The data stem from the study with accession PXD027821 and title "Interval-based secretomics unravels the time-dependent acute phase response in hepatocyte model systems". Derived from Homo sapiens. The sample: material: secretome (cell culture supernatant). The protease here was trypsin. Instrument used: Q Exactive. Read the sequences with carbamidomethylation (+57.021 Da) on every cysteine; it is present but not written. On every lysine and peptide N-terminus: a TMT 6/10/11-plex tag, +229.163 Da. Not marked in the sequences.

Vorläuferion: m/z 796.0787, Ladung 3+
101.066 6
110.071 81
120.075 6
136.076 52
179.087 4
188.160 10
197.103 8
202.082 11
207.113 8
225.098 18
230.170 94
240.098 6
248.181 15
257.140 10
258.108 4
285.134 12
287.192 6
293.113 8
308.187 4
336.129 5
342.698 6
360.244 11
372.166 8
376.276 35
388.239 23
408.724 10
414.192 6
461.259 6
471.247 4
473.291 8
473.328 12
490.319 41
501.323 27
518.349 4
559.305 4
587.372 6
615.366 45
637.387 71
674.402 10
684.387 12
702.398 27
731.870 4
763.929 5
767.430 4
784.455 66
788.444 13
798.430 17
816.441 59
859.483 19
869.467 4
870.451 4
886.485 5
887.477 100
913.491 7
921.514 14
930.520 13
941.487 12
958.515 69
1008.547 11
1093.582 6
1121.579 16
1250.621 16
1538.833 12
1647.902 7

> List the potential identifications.
GTLNSNAAYEQSHFFNK, almost certain

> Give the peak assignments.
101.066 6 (none)
110.071 81 (Imm-H)
120.075 6 (none)
136.076 52 (Imm-Y)
179.087 4 (none)
188.160 10 (none)
197.103 8 (internal-SH-CO)
202.082 11 (internal-NS)
207.113 8 (none)
225.098 18 (internal-SH)
230.170 94 (cleaved tag)
240.098 6 (internal-EQ-H2O)
248.181 15 (none)
257.140 10 (internal-HF-CO)
258.108 4 (internal-EQ)
285.134 12 (internal-HF)
287.192 6 (b1+)
293.113 8 (internal-YE)
308.187 4 (none)
336.129 5 (none)
342.698 6 (none)
360.244 11 (a2+)
372.166 8 (internal-SHF)
376.276 35 (y1+)
388.239 23 (b2+)
408.724 10 (none)
414.192 6 (none)
461.259 6 (y5++)
471.247 4 (none)
473.291 8 (y2-NH3+)
473.328 12 (a3+)
490.319 41 (y2+)
501.323 27 (b3+)
518.349 4 (none)
559.305 4 (none)
587.372 6 (a4+)
615.366 45 (b4+)
637.387 71 (y3+)
674.402 10 (a5+)
684.387 12 (b5-H2O+)
702.398 27 (b5+)
731.870 4 (none)
763.929 5 (none)
767.430 4 (y4-NH3+)
784.455 66 (y4+)
788.444 13 (a6+)
798.430 17 (b6-H2O+)
816.441 59 (b6+)
859.483 19 (a7+)
869.467 4 (b7-H2O+)
870.451 4 (b7-NH3+)
886.485 5 (none)
887.477 100 (b7+)
913.491 7 (none)
921.514 14 (y5+)
930.520 13 (a8+)
941.487 12 (b8-NH3+)
958.515 69 (b8+)
1008.547 11 (y6+)
1093.582 6 (a9+)
1121.579 16 (b9+)
1250.621 16 (b10+)
1538.833 12 (none)
1647.902 7 (none)

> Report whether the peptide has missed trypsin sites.
There are none.

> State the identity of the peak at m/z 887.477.
The peak at m/z 887.477 is b7+: the first 7 residues (GTLNSNA), charge 1+.

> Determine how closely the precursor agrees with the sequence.
Computed m/z 796.0779, giving +1.0 ppm error.

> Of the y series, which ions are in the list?
y1, y2, y3, y4, y5 and y6.